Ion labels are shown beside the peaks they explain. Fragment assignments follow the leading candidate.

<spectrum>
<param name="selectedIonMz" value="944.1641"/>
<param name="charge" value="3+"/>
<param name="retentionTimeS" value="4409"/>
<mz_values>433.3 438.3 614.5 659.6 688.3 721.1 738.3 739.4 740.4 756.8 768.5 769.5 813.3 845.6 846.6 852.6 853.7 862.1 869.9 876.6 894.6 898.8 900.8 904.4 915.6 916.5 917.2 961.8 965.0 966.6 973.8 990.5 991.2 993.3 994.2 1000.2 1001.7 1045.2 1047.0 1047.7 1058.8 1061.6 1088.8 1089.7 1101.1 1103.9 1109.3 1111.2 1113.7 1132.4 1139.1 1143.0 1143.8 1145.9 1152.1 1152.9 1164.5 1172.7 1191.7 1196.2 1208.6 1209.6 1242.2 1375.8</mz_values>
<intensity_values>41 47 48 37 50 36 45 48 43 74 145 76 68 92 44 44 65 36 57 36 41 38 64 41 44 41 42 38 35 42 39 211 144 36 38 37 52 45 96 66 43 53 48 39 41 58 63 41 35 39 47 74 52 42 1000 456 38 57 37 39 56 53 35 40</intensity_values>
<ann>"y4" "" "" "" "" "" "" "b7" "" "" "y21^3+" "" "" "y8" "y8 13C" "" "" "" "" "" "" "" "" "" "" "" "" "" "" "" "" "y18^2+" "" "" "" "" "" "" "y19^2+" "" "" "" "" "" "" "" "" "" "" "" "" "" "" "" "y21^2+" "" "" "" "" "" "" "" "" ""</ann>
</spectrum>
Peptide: [Gln->pyro-Glu]-QSGC[Carbamidomethyl]LPLLIQLLHGNDKDSVLLGNSR
Conf.: almost certain
Mods: cyclisation to pyroglutamate on the N-terminus and carbamidomethylation on C4
Monoisotopic mass: 2829.4807 Da
Precursor mass error: -3.6 ppm
Cleavages seen: 5 of 25
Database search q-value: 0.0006
Order not fixed by the main ion series: Q1-L5, P6-L7, I9-D18, S19-L22, G23-R26

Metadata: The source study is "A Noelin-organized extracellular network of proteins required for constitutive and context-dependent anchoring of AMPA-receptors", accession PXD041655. Species in the dataset: Mus musculus and Rattus norvegicus. Conditions of this sample: method: Orbitrap Elite, nanoLC-MS/MS, CID top-10, positive; genotype: wild type; treatment: affinity purification with anti-GluA1-4 antibody mix. The protease used was trypsin. Acquired with CID fragmentation. Low-resolution MS/MS; allow 0.5 m/z on fragment masses.